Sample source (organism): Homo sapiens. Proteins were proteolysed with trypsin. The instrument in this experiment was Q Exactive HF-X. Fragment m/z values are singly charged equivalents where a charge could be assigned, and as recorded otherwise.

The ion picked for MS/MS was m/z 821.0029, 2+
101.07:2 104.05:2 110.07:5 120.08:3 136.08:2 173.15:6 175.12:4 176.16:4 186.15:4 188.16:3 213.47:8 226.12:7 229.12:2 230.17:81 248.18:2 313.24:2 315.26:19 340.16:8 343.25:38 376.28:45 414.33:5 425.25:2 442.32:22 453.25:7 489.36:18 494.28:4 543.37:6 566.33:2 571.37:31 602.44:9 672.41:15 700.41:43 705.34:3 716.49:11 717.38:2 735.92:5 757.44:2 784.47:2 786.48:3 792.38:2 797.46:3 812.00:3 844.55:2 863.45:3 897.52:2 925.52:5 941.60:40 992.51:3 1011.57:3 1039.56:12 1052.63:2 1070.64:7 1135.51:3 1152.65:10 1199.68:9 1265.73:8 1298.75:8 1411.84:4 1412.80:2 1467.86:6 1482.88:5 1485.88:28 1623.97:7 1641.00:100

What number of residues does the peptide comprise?
Number of residues: 10.

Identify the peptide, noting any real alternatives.
1. [+229.1629]-LVEEPQNLIK[+229.1629] 99%

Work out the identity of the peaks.
m/z 376.28: y1 +K[+229.1629]
m/z 489.36: y2 +I
m/z 602.44: y3 +L
m/z 716.49: y4 +N
m/z 844.55: y5 +Q
m/z 941.60: y6 +P
m/z 1070.64: y7 +E
m/z 1199.68: y8 +E
m/z 1298.75: y9 +V
m/z 343.25: b1 +[+229.1629]-L
m/z 442.32: b2 +V
m/z 571.37: b3 +E
m/z 700.41: b4 +E
m/z 797.46: b5 +P
m/z 925.52: b6 +Q
m/z 1039.56: b7 +N
m/z 1152.65: b8 +L
m/z 1265.73: b9 +I
m/z 1052.63: y7-H2O
m/z 315.26: a1
m/z 414.33: a2
m/z 543.37: a3
m/z 672.41: a4
m/z 897.52: a6
m/z 1011.57: a7
m/z 812.00: prec-H2O^2
m/z 1641.00: prec
m/z 226.12: PQ internal
m/z 229.12: VE internal
m/z 340.16: PQN internal
m/z 453.25: PQNL internal
m/z 566.33: PQNLI internal
m/z 101.07: immonium Q
m/z 230.17: whole tag